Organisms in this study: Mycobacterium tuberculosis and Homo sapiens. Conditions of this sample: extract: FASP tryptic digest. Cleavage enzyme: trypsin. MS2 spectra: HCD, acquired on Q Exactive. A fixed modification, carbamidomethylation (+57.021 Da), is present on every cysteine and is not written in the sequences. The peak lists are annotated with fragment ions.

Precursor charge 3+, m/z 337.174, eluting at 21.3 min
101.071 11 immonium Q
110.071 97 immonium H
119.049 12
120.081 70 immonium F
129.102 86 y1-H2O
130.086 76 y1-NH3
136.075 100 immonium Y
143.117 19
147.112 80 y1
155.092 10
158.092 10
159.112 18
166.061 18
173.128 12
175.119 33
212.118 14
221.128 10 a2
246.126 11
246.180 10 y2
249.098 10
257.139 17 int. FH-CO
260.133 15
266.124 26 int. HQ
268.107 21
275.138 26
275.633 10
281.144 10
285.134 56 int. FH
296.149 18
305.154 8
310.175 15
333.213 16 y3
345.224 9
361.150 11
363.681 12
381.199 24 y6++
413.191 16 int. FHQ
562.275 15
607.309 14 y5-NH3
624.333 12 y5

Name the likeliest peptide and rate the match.
TFHQYSVK
Estimated probability: 0.99

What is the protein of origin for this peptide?
Protein S100-A9 (S100A9, P06702, Homo sapiens), residues 18 to 25.

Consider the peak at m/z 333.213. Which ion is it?
The ion observed at m/z 333.213 is y3. It represents the last 3 residues (SVK), charge 1+.